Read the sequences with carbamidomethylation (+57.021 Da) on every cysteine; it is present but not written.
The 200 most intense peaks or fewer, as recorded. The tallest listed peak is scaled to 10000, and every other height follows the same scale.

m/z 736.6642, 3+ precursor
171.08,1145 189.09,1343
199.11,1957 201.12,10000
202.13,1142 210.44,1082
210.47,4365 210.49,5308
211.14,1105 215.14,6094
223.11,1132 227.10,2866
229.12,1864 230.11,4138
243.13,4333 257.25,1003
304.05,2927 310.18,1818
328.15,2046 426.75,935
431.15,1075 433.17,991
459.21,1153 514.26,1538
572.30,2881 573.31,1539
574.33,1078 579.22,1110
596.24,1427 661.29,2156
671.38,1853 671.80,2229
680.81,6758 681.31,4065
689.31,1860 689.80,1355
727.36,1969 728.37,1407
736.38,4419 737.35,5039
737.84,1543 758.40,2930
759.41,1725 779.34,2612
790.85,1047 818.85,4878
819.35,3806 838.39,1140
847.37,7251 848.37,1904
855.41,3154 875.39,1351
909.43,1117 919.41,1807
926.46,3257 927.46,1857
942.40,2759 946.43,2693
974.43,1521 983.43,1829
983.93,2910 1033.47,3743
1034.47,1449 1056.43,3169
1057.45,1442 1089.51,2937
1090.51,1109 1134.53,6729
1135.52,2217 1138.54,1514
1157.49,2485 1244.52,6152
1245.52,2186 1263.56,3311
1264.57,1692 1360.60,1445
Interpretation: IEESLGSDCQYAGAGFRHPN [probable]
Modified residues: only the fixed ones
Elemental formula: C93H138N28O33S
Theoretical neutral mass: 2206.9702 Da
Mass error: +0.3 ppm
Share of listed intensity explained: 25%
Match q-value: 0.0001
Source protein: Enolase 2 (ENO2, Q9BPL7)
Species: Toxoplasma gondii
Stretches of unproven order: I1-E2, E3-S4, G6-D8, C9-Q10, G13-A14, G15-H18, P19-N20
Fragment ions: 230.11: y2 | 727.36: y6 | 855.41: y8 | 926.46: y9 | 1089.51: y10 | 689.31: y12^2 | 818.85: y15^2 | 875.39: y16^2 | 983.43: y18^2 | 243.13: b2 | 459.21: b4 | 838.39: y8-NH3 | 909.43: y9-NH3 | 974.43: y18-H2O^2 | 215.14: a2 | 728.37: y6 13C | 819.35: y15^2 13C | 983.93: y18^2 13C | 1090.51: y10 13C
Further peaks fit a co-eluting peptide: IPETSVWNENER, 2+, precursor 737.36. Ions: 211.14: b2 | 661.29: y5 | 847.37: y6 | 927.46: b8 | 946.43: y7 | 1033.47: y8 | 1263.56: y10 | 1360.60: y11

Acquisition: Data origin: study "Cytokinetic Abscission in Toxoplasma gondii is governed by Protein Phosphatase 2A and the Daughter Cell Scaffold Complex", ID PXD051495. The biological source of the sample is Toxoplasma gondii. Protease: trypsin. Mass spectrometer: Q Exactive HF.